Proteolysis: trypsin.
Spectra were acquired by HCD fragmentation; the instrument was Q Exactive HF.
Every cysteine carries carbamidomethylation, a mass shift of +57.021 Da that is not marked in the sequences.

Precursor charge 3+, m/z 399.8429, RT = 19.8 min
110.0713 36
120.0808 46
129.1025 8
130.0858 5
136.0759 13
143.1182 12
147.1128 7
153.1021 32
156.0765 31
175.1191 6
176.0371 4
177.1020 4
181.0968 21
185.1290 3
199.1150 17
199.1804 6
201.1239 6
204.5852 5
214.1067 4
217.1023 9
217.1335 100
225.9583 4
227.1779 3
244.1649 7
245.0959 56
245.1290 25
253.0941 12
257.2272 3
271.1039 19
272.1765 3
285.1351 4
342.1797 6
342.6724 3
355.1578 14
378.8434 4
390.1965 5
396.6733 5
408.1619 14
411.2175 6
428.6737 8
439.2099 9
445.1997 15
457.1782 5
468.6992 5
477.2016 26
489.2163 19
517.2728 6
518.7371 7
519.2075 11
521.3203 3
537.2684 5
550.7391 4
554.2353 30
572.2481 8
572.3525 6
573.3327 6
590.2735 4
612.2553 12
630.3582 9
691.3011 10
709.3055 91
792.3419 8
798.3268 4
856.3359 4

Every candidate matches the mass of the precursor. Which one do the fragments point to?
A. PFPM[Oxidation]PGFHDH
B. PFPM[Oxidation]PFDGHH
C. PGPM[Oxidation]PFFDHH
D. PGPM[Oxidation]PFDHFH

A, i.e. PFPM[Oxidation]PGFHDH. In terms of matched b and y ions, the counts are 14 for A, 11 for B, 4 for C and 2 for D.

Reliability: very strong, 99%
Assigned peaks:
110.0713 immonium H
120.0808 immonium F
156.0765 y1
204.5852 y3 2+
217.1023 int(PM[Oxidation]-CO)
217.1335 a2
245.0959 int(PM[Oxidation])
245.1290 b2
253.0941 y2-H2O
271.1039 y2
285.1351 int(FH)
342.1797 b3
355.1578 y6 2+
396.6733 y7-CH4SO 2+
408.1619 y3
428.6737 y7 2+
439.2099 int(PGFH)
445.1997 y8-CH4SO 2+
477.2016 y8 2+
489.2163 b4
518.7371 y9-CH4SO 2+
550.7391 y9 2+
554.2353 int(PGFHD)
612.2553 y5
691.3011 y6-H2O
709.3055 y6
792.3419 y7-CH4SO
856.3359 y7